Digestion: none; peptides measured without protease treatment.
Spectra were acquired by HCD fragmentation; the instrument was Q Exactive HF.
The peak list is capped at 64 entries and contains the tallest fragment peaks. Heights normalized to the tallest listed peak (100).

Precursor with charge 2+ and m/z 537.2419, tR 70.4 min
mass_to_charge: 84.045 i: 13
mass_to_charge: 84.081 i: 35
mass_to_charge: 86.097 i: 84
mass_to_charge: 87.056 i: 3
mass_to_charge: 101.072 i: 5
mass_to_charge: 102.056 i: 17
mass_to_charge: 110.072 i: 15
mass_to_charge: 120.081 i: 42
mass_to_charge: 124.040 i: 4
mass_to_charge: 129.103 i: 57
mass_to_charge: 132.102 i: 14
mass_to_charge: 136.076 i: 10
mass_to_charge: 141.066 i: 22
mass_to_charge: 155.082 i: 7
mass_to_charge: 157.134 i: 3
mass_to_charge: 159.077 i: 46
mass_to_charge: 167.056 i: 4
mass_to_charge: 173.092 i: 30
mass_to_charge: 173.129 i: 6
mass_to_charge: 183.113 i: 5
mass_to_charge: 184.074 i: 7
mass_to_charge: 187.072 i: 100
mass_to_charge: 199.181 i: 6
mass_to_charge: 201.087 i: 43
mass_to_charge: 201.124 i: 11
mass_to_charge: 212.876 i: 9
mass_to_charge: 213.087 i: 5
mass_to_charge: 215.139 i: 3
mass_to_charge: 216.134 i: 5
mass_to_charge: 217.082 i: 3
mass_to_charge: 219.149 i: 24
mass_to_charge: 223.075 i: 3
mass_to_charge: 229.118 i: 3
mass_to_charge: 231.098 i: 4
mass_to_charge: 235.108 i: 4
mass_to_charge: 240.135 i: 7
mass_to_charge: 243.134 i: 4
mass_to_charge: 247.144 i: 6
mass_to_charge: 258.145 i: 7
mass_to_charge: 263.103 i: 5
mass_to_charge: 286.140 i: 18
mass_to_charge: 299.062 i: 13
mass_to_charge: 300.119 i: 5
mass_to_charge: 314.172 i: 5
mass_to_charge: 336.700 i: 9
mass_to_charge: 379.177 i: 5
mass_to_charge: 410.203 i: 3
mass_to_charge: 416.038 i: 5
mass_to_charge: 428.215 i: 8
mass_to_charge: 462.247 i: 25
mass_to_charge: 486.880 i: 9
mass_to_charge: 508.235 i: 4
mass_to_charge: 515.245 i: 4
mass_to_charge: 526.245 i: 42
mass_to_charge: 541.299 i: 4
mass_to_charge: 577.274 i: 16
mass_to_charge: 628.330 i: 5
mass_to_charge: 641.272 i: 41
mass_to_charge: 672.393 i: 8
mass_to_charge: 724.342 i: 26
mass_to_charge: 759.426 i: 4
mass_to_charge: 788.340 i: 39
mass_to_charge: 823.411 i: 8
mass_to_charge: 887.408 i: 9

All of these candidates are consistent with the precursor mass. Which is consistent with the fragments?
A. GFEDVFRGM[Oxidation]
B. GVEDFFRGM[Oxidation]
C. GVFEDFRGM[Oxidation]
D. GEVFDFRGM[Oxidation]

Best fit: D

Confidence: 99%
Fragment matches:
- 84.045: imm E-H2O
- 102.056: imm E
- 120.081: imm F
- 159.077: a2
- 187.072: b2
- 223.075: y2
- 258.145: a3
- 286.140: b3
- 379.177: y3
- 462.247: y4-CH4SO
- 508.235: y4-H2O
- 526.245: y4
- 577.274: y5-CH4SO
- 641.272: y5
- 724.342: y6-CH4SO
- 788.340: y6
- 823.411: y7-CH4SO
- 887.408: y7